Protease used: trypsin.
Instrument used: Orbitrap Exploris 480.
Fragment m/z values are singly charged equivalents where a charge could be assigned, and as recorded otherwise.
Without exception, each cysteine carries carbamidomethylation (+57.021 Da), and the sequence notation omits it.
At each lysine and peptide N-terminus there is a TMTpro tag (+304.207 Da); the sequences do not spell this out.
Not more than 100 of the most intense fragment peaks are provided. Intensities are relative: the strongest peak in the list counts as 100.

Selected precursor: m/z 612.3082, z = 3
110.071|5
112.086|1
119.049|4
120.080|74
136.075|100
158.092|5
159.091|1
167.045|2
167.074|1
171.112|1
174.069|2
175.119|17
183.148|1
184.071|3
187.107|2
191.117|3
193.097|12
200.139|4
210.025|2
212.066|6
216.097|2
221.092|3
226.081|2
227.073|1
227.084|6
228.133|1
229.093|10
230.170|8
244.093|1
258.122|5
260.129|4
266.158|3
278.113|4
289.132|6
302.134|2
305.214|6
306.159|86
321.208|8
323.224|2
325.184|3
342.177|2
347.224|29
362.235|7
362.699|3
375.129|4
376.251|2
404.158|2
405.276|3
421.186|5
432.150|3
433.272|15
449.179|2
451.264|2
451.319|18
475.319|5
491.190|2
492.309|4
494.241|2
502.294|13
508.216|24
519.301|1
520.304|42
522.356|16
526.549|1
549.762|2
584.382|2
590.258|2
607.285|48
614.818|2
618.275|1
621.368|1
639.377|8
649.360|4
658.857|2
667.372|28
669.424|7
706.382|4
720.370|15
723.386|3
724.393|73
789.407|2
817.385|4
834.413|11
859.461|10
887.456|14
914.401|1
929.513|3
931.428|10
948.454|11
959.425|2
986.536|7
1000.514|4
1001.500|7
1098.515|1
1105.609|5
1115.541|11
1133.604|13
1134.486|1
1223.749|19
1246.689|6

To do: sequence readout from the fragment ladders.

At charge 3+, a precursor m/z of 612.3082 gives a neutral mass of 1833.903 Da.

y ladder from the C-terminus, baseline water + proton = 19.018:
y1 175.119: +156.101 = R
y2 306.159: +131.040 = M
y3 421.186: +115.027 = D
y4 508.216: +87.030 = S
y5 607.285: +99.069 = V
y6 720.370: +113.085 = L/I
y7 834.413: +114.043 = N
y8 948.454: +114.041 = N
Delta mass, final y ion to intact peptide (MH+): 886.46 = an open gap

b ions read from the N-terminal end; the starting point is a proton (1.007):
b1 362.235: +361.228 = G with the terminal +304.21
b2 433.272: +71.037 = A
b3 520.304: +87.032 = S
b4 667.372: +147.068 = F
b5 724.393: +57.021 = G
b6 887.456: +163.063 = Y
b7 1001.500: +114.044 = N
b8 1115.541: +114.041 = N

The spectrum is assigned to GASFGYNNLVSDMR, calculated mass 1833.900 Da. The masses do not tell L from I, so that choice is not read from the ladders.

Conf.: firm
Peak labels: immonium R-NH3 at 112.086, immonium F at 120.080, immonium Y at 136.075, y1-NH3 at 158.092, y1 at 175.119, internal VS at 187.107, internal GY-CO at 193.097, internal NL-CO at 200.139, internal GY at 221.092, internal NL at 228.133, internal NN at 229.093, internal YN at 278.113, y2-NH3 at 289.132, internal VSD at 302.134, intact tag at 305.214, y2 at 306.159, internal NNL at 342.177, b1 at 362.235, y3-NH3 at 404.158, a2 at 405.276, y3 at 421.186, b2 at 433.272, internal GYNN at 449.179, y4-NH3 at 491.190, a3 at 492.309, b3-H2O at 502.294, y4 at 508.216, b3 at 520.304, y5-NH3 at 590.258, y5 at 607.285, a4 at 639.377, b4-H2O at 649.360, b4 at 667.372, b5-H2O at 706.382, y6 at 720.370, b5 at 724.393, y7-NH3 at 817.385, y7 at 834.413, a6 at 859.461, b6 at 887.456, y8-NH3 at 931.428, y8 at 948.454, b7 at 1001.500, b8-NH3 at 1098.515, b8 at 1115.541